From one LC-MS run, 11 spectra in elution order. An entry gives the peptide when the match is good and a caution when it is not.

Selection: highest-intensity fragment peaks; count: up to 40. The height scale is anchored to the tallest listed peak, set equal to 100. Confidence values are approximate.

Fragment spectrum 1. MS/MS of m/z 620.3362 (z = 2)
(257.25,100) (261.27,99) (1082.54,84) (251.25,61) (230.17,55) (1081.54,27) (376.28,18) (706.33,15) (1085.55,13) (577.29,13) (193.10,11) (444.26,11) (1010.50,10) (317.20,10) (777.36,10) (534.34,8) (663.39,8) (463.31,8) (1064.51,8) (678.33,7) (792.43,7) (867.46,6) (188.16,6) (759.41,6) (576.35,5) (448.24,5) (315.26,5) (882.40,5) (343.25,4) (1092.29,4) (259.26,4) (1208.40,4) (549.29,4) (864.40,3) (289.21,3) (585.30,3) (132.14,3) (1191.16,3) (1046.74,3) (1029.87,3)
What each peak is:
m/z 376.28: y1
m/z 463.31: y2
m/z 534.34: y3
m/z 663.39: y4
m/z 792.43: y5
m/z 317.20: b1
m/z 448.24: b2
m/z 577.29: b3
m/z 706.33: b4
m/z 777.36: b5
m/z 864.40: b6
m/z 289.21: a1
m/z 549.29: a3
m/z 678.33: a4
m/z 230.17: cleaved tag
Peptide: (tmt)-SMEEASK(tmt)
Confidence: 75%
Close rivals: (tmt)-MSEEASK(tmt) (25%)
More than one sequence is compatible with the scan.
Observed mass: 1238.658 Da

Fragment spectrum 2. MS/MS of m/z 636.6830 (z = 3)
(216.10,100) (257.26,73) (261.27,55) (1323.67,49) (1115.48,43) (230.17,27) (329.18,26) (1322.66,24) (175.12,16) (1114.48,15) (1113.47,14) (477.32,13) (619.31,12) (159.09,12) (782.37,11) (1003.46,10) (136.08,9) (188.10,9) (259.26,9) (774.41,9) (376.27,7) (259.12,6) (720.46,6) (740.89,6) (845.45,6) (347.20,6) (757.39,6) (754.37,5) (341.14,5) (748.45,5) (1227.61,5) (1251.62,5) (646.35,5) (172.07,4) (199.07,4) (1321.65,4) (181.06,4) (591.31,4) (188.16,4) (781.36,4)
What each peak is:
m/z 175.12: y1
m/z 347.20: y3
m/z 646.35: y6
m/z 774.41: y7
m/z 845.45: y8
m/z 757.39: y7-NH3
m/z 230.17: cleaved tag
Peptide: (tmt)-FRGGVTNTAQAIDTAR picked at isotope +1
Confidence: 90%
Backbone bonds with an ion: 5 of 15 | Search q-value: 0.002 | Observed mass: 1907.027 Da (M+1 peak) | Stretches of unproven order: F1-T8, A11-D13, T14-A15

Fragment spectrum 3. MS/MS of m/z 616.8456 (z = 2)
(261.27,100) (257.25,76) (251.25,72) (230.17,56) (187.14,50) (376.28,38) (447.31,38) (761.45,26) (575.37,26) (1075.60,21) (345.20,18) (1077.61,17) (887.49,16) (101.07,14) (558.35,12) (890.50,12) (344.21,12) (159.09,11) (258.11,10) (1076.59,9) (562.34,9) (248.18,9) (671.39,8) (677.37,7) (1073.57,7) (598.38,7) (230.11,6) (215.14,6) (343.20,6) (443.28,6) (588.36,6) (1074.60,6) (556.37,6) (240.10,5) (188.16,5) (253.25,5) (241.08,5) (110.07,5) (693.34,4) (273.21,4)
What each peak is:
m/z 376.28: y1
m/z 447.31: y2
m/z 575.37: y3
m/z 761.45: y4
m/z 890.50: y5
m/z 215.14: b2
m/z 343.20: b3
m/z 558.35: y3-NH3
m/z 187.14: a2
m/z 101.07: immonium Q
m/z 159.09: immonium W
m/z 230.17: cleaved tag
Peptide: TIQEWQAK(tmt)
Confidence: 99%
Backbone bonds with an ion: 6 of 7 | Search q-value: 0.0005 | Observed mass: 1231.677 Da | Stretches of unproven order: T1-I2

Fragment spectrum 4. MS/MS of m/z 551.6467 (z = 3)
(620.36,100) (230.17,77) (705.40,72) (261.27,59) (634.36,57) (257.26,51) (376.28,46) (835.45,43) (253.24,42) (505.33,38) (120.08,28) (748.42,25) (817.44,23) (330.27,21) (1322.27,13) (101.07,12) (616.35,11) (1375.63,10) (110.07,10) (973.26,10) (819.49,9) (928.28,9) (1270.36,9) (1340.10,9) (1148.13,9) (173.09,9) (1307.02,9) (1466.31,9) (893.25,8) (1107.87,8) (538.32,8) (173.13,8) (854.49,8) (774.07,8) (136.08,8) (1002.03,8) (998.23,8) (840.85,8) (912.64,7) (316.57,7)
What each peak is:
m/z 376.28: y1
m/z 634.36: y3
m/z 705.40: y4
m/z 620.36: b3
m/z 748.42: b4
m/z 835.45: b5
m/z 616.35: y3-H2O
m/z 817.44: b5-H2O
m/z 330.27: a1
m/z 101.07: immonium Q
m/z 120.08: immonium F
m/z 230.17: cleaved tag
Peptide: K(tmt)FDQSLAEEK(tmt)
Confidence: 95%
Close rivals: (tmt)-KFDQSLAEEK(tmt) (5%)
Too few site-determining ions to place the modification firmly.
Backbone bonds with an ion: 6 of 9 | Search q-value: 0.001 | Observed mass: 1651.918 Da | Stretches of unproven order: K1-D3

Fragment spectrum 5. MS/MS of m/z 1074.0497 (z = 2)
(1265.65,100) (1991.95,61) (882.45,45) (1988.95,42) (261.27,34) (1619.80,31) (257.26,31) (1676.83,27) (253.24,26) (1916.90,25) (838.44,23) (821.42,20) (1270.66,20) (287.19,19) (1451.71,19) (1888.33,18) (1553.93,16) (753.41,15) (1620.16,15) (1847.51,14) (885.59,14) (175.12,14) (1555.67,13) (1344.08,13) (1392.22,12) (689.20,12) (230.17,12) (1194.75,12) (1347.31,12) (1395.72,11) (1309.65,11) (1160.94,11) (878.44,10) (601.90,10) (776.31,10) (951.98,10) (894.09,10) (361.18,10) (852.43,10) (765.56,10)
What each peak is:
m/z 175.12: y1
m/z 361.18: y3
m/z 838.44: y8
m/z 1265.65: y13
m/z 1451.71: y15
m/z 1619.80: y17
m/z 1676.83: y18
m/z 287.19: b1
m/z 753.41: b7
m/z 882.45: b8
m/z 1309.65: b13
m/z 821.42: y8-NH3
m/z 878.44: y9-NH3
m/z 230.17: cleaved tag
Peptide: (tmt)-GPSGPAGEP(ox)GSLGPP(ox)GPIGER
Confidence: 35%
Observed mass: 2146.085 Da

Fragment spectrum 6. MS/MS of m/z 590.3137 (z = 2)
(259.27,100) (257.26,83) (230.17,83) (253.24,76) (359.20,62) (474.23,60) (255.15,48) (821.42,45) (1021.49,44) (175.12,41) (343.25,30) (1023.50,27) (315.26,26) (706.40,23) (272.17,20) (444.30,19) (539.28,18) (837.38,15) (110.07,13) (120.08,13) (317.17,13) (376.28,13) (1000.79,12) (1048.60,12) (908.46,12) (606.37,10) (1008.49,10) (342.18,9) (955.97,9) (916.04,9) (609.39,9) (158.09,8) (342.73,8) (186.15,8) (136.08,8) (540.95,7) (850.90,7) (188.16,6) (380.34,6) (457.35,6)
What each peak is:
m/z 175.12: y1
m/z 272.17: y2
m/z 359.20: y3
m/z 474.23: y4
m/z 837.38: y7
m/z 343.25: b1
m/z 444.30: b2
m/z 706.40: b4
m/z 821.42: b5
m/z 908.46: b6
m/z 158.09: y1-NH3
m/z 255.15: y2-NH3
m/z 342.18: y3-NH3
m/z 315.26: a1
m/z 120.08: immonium F
m/z 230.17: cleaved tag
Peptide: (tmt)-ITFN(deam)DSPR
Confidence: 99%
Backbone bonds with an ion: 6 of 7 | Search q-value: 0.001 | Observed mass: 1178.613 Da | Stretches of unproven order: F3-N4

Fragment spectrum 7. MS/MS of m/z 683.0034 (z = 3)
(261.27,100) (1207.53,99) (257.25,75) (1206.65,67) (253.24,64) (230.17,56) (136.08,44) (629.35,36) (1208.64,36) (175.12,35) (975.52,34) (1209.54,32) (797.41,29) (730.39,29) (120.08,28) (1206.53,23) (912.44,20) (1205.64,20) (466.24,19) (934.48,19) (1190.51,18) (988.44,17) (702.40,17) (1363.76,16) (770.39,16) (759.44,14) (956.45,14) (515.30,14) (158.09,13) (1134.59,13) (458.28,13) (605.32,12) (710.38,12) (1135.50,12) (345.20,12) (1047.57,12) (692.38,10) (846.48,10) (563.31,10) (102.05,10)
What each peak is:
m/z 175.12: y1
m/z 563.31: y5
m/z 710.38: y6
m/z 797.41: y7
m/z 912.44: y8
m/z 345.20: b1
m/z 458.28: b2
m/z 515.30: b3
m/z 629.35: b4
m/z 730.39: b5
m/z 158.09: y1-NH3
m/z 692.38: y6-H2O
m/z 702.40: a5
m/z 120.08: immonium F
m/z 136.08: immonium Y
m/z 230.17: cleaved tag
Peptide: (tmt)-DIGNTYNQN(deam)SFTSTVR
Confidence: 95%
Backbone bonds with an ion: 10 of 15 | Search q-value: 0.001 | Observed mass: 2045.988 Da | Stretches of unproven order: Y6-Q8, T12-V15

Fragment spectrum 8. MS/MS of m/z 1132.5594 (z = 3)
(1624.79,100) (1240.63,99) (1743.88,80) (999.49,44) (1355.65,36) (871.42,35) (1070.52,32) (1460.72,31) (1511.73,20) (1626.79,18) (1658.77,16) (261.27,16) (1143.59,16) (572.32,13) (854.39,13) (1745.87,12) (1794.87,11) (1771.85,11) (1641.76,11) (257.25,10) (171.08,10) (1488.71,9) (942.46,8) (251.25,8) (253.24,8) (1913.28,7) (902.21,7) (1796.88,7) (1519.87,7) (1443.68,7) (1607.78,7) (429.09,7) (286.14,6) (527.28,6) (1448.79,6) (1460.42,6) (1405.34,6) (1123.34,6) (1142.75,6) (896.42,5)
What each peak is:
m/z 572.32: y6
m/z 871.42: y9
m/z 942.46: y10
m/z 999.49: y11
m/z 1070.52: y12
m/z 1240.63: y14
m/z 1355.65: y15
m/z 1511.73: y17
m/z 1624.79: y18
m/z 1794.87: y20
m/z 1143.59: b9
m/z 1488.71: b14
m/z 1658.77: b16
m/z 1771.85: b17
m/z 854.39: y9-NH3
m/z 1607.78: y18-NH3
m/z 1641.76: b16-NH3
m/z 1460.72: a14
m/z 1743.88: a17
m/z 171.08: P(ox)G internal
m/z 286.14: DGL internal
Peptide: (tmt)-GLQGERGTDGGSGSP(ox)GLP(ox)GVDGLAGAP(ox)GESGPVGR
Confidence: 35%
Observed mass: 3394.656 Da

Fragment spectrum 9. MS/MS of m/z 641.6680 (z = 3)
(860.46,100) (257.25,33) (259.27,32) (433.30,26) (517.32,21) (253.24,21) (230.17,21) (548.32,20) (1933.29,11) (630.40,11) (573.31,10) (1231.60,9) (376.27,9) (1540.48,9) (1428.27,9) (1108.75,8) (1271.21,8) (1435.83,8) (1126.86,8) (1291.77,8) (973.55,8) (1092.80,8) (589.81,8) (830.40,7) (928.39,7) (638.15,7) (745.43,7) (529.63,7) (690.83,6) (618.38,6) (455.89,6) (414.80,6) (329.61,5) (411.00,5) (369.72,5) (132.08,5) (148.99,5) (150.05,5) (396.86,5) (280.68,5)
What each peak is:
m/z 376.27: y1
m/z 433.30: y2
m/z 548.32: y3
m/z 517.32: b3
m/z 630.40: b4
m/z 745.43: b5
m/z 860.46: b6
m/z 973.55: b7
m/z 230.17: cleaved tag
Peptide: (tmt)-SVTIDDIC(cam)NQN(deam)GK(tmt)
Confidence: 90%
Backbone bonds with an ion: 8 of 12 | Observed mass: 1921.982 Da | Stretches of unproven order: S1-T3, C8-Q10

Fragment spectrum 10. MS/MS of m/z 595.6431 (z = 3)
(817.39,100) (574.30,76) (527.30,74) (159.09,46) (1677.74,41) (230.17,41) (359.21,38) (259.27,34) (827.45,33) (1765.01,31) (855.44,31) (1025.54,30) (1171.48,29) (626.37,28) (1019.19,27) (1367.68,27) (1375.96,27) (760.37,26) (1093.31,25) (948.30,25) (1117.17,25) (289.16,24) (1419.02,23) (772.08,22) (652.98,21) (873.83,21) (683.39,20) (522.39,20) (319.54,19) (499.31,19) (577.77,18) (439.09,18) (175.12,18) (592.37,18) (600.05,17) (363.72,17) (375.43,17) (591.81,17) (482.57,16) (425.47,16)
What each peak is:
m/z 175.12: y1
m/z 289.16: y2
m/z 574.30: y5
m/z 760.37: y6
m/z 817.39: y7
m/z 359.21: b1
m/z 527.30: b3
m/z 626.37: b4
m/z 683.39: b5
m/z 855.44: b7
m/z 1025.54: b9
m/z 499.31: a3
m/z 827.45: a7
m/z 159.09: immonium W
m/z 230.17: cleaved tag
Peptide: (tmt)-EPAVGN(deam)GIGWGVENR
Confidence: 90%
Backbone bonds with an ion: 10 of 14 | Observed mass: 1783.907 Da | Stretches of unproven order: P2-A3, N6-G7, G11-E13

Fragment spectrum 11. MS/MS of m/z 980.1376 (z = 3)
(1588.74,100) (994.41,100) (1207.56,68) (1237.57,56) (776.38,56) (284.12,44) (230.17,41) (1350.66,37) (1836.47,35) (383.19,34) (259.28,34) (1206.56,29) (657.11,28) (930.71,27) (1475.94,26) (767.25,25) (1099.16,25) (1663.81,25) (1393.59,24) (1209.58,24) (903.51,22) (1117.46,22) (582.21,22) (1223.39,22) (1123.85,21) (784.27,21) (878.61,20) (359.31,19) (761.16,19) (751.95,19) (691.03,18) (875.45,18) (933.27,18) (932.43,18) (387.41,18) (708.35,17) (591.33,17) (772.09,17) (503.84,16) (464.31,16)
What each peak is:
m/z 582.21: y4
m/z 784.27: y6
m/z 994.41: y8
m/z 1206.56: y10
m/z 1588.74: y14
m/z 776.38: b4
m/z 1237.57: b8
m/z 1350.66: b9
m/z 767.25: y6-NH3
m/z 1209.58: a8
m/z 284.12: PGE internal
m/z 383.19: PGEV internal
m/z 230.17: cleaved tag
Peptide: K(tmt)C(cam)EEITSC(cam)LPGEVIVPISDC(cam)C(cam)SR
Confidence: 65%
Close rivals: (tmt)-KC(cam)EEITSC(cam)LPGEVIVPISDC(cam)C(cam)SR (25%)
Too few site-determining ions to place the modification firmly.
Observed mass: 2937.391 Da

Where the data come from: Origin (species): Mytilus galloprovincialis. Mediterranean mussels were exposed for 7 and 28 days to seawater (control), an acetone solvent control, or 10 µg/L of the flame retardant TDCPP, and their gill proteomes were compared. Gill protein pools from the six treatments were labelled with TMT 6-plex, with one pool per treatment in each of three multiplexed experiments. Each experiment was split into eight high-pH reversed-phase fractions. Conditions of this sample: run type: fraction series; material: gills; mixed conditions: control, solvent control (acetone) and TDCPP 10 µg/L at 7 and 28 days; extract: high pH reversed-phase peptide fraction; fraction: fraction 3. Proteolysis was carried out with trypsin. Instrument | LTQ Orbitrap Elite.